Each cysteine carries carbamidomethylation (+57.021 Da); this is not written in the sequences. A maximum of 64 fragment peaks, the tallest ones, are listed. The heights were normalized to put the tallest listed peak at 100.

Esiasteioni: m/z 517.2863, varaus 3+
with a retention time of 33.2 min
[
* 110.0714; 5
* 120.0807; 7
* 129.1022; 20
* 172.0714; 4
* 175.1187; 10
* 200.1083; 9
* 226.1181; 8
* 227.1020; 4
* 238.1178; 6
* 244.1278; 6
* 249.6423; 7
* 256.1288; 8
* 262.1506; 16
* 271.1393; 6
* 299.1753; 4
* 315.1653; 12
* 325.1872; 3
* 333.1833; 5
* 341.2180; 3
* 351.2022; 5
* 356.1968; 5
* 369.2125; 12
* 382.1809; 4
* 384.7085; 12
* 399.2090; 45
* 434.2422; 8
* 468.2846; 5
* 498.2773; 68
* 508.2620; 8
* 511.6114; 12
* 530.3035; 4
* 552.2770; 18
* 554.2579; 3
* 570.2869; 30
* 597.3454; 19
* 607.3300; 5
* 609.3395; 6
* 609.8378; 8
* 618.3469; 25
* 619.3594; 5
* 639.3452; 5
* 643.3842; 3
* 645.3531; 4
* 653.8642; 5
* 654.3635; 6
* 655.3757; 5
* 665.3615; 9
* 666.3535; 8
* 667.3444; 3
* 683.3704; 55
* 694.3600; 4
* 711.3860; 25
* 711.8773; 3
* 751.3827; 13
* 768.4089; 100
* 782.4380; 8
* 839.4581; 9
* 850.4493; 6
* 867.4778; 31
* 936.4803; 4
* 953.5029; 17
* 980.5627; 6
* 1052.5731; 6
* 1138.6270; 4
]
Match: KDAPGTLVGNVVHSR [confident]
Modifications: none
Chemical formula: C66H112N22O21
Precursor mass error: -0.1 ppm
Backbone bonds with an ion: 12 of 14
Organism: Homo sapiens
Observed mass: 1548.837 Da
Residues whose order the peaks leave open: K1-D2, G5-T6
Annotated peaks:
175.12	y1
262.15	y2
399.21	y3
200.11	y3²⁺
498.28	y4
249.64	y4²⁺
597.35	y5
299.18	y5²⁺
711.39	y6
356.20	y6²⁺
768.41	y7
384.71	y7²⁺
867.48	y8
434.24	y8²⁺
980.56	y9
1138.63	y11
618.35	y12²⁺
653.86	y13²⁺
244.13	b2
315.17	b3
570.29	b6
683.37	b7
782.44	b8
839.46	b9
953.50	b10
1052.57	b11
382.18	y3-NH3
694.36	y6-NH3
751.38	y7-NH3
850.45	y8-NH3
609.34	y12-H2O²⁺
609.84	y12-NH3²⁺
645.35	y13-NH3²⁺
226.12	b2-H2O
227.10	b2-NH3
552.28	b6-H2O
665.36	b7-H2O
333.18	b7-H2O²⁺
936.48	b10-NH3
655.38	a7
511.61	precursor-NH3³⁺
172.07	int GN
238.12	int PGT-H2O
256.13	int PGT
271.14	int VGN
369.21	int PGTL
110.07	immonium H
654.36	y13²⁺ M+1

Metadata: The sample was taken from Homo sapiens. Peptide fragmentation: HCD.